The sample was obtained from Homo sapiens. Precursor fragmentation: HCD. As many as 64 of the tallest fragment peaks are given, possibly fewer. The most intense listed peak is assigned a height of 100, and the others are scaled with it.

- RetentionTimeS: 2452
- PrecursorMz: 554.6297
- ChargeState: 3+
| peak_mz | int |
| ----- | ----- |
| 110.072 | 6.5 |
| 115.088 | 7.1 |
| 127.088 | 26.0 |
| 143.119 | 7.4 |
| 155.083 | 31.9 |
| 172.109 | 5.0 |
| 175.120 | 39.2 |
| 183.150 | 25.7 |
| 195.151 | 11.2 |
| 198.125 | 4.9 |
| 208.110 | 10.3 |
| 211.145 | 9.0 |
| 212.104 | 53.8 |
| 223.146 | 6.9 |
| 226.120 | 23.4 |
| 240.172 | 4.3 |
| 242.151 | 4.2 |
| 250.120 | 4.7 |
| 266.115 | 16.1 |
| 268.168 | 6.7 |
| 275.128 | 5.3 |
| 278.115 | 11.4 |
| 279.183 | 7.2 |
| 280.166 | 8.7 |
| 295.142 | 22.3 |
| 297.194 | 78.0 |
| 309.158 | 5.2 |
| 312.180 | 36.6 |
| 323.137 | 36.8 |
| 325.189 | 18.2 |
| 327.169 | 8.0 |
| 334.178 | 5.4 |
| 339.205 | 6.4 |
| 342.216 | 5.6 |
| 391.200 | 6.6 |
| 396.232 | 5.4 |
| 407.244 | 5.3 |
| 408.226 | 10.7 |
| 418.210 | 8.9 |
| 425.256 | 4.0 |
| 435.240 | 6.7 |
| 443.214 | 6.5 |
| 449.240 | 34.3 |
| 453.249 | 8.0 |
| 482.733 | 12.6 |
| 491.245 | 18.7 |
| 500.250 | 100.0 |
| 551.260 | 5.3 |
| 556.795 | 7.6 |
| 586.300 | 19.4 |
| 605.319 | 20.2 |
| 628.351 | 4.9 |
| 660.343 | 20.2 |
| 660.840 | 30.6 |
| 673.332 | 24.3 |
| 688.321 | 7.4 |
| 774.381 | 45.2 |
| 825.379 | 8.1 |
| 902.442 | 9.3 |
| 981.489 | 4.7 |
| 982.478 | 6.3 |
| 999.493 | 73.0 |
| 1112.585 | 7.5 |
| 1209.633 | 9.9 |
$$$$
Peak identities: 500.250 -> y8 2+, 297.194 -> a4, 999.493 -> y8, 212.104 -> b3, 774.381 -> y6, 175.120 -> y1, 312.180 -> y2, 449.240 -> y3, 155.083 -> b2, 660.840 -> y11-NH3 2+, 127.088 -> a2, 183.150 -> internal PL-CO, 673.332 -> y5, 226.120 -> internal QP, 605.319 -> y10 2+, 660.343 -> y11-H2O 2+, 586.300 -> y4, 491.245 -> y8-H2O 2+, 325.189 -> b4, 1209.633 -> y10, 902.442 -> y7, 211.145 -> internal PL, 327.169 -> internal PQT, 453.249 -> b5, 556.795 -> y9 2+, 1112.585 -> y9, 688.321 -> internal PQTSHH, 435.240 -> b5-H2O, 268.168 -> internal PGL, 110.072 -> H immonium, 443.214 -> y7-NH3 2+, 339.205 -> internal LQP, 551.260 -> internal PQTSH, 275.128 -> internal HH, 309.158 -> internal PQT-H2O, 198.125 -> internal QP-CO, 981.489 -> y8-H2O, 242.151 -> internal LQ, 425.256 -> a5
Putative IDs: {"GPGLQPLPQTSHHHR": "very high"}
Modifications: none
Elemental formula: C72H112N26O20
Cleavages seen: 13 of 14
Source protein: Insulin-like 3 (INSL3, P51460)
Taxon: Homo sapiens
Precursor neutral mass: 1660.867 Da